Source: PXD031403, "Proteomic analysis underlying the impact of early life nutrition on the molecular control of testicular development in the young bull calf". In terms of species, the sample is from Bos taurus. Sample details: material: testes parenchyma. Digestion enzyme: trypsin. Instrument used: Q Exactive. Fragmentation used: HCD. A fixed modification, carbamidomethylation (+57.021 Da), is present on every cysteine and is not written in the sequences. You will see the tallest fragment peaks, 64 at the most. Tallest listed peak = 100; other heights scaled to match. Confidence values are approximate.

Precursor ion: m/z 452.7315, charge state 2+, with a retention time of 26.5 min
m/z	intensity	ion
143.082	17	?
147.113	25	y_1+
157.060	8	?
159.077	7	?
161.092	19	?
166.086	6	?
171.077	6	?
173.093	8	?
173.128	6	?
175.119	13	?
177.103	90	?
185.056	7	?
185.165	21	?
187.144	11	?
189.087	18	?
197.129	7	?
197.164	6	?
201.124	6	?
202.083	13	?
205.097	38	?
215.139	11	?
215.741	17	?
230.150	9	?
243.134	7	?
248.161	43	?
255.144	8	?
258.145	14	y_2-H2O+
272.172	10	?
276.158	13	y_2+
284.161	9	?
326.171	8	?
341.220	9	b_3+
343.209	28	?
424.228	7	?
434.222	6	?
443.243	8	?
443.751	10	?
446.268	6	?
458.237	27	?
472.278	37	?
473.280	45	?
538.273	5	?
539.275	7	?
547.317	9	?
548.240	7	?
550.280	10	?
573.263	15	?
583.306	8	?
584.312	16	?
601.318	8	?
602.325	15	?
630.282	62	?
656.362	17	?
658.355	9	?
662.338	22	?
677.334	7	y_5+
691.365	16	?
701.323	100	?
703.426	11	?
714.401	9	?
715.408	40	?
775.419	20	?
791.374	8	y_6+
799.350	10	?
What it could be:
* LNICQEK (confidence 90%)
PTMs: only the fixed ones
Theoretical neutral mass: 903.4484 Da
Bonds covered: 5 of 6
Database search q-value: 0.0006
Order not shown by the fragments: C4-Q5